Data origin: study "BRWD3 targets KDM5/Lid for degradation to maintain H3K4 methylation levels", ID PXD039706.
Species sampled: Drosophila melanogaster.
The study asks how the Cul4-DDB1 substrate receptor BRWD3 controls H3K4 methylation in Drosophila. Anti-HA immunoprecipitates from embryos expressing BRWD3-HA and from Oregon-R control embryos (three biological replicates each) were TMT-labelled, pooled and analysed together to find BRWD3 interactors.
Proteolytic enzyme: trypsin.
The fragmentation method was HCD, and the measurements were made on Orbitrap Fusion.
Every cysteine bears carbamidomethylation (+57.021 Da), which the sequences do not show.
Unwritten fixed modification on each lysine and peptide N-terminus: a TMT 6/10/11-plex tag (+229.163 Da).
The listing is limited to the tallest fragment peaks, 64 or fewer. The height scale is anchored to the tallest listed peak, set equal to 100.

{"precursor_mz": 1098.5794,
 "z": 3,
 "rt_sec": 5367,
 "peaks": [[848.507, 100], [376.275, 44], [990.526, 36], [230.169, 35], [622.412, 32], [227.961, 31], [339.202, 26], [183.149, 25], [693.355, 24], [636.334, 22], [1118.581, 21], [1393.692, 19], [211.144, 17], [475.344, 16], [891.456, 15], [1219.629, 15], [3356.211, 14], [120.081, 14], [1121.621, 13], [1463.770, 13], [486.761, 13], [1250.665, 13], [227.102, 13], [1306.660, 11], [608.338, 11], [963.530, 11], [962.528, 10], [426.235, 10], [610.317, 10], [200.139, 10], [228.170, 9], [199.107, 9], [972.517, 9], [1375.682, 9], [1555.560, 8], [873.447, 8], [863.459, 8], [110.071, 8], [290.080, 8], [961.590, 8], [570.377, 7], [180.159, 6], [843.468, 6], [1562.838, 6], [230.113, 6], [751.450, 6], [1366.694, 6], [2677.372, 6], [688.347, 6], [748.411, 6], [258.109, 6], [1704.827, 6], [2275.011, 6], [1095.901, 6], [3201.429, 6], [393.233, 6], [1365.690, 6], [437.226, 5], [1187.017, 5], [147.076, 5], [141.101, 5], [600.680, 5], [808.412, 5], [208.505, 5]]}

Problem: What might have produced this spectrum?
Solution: YGWGPTVQTSSPLQVGGVECLPEFVK (99%)

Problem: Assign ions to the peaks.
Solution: imm. F at 120.081, internal-PL-CO at 183.149, internal-PT at 199.107, internal-PL at 211.144, internal-PE at 227.102, internal-QT at 230.113, whole tag at 230.169, internal-EC at 290.080, internal-PLQ at 339.202, y1 at 376.275, b1 at 393.233, internal-PTVQ at 426.235, y2 at 475.344, a3 at 608.338, y3 at 622.412, b3 at 636.334, b4 at 693.355, y4 at 751.450, y5 at 848.507, a6 at 863.459, b6-H2O at 873.447, b6 at 891.456, y6 at 961.590, a7 at 962.528, a7 isotope at 963.530, b7-H2O at 972.517, b7 at 990.526, b8 at 1118.581, y7 at 1121.621, b9 at 1219.629, y8 at 1250.665, b10 at 1306.660, a11 at 1365.690, a11 isotope at 1366.694, b11-H2O at 1375.682, b11 at 1393.692, y11 at 1463.770, y12 at 1562.838